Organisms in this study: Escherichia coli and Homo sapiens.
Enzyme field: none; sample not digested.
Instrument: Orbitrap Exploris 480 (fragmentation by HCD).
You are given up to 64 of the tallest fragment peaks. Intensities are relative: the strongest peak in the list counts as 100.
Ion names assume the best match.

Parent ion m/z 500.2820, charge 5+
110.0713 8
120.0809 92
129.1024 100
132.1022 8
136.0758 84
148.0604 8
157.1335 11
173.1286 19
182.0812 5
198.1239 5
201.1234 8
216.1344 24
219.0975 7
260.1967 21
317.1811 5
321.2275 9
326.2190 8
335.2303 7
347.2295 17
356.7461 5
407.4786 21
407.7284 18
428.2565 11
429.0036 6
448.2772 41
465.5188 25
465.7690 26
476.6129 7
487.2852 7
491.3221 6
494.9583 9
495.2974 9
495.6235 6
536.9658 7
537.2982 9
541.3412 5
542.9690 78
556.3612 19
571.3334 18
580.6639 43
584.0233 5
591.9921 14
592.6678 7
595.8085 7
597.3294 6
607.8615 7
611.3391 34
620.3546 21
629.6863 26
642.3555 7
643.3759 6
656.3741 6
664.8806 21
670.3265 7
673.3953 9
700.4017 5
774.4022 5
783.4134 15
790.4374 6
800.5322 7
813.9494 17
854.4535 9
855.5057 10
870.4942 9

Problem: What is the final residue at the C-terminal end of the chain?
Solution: It is leucine or isoleucine (L/I).

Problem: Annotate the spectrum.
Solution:
132.10,y1 +L
260.20,y2 +K
347.23,y3 +S
448.28,y4 +T
611.34,y5 +Y
556.36,b5
855.51,b8 +IAD
813.95,b15++
542.97,b15+++
870.49,b16++ +I
580.66,b16+++
629.69,b17+++ +F
326.22,b6-H2O++
157.13,a2
198.12,int(SK-H2O)
216.13,int(SK)
317.18,int(TSK)
120.08,F immonium
136.08,Y immonium

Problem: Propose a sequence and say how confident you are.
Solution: AIRSKIADGSVKREDIFYTSKL (secure)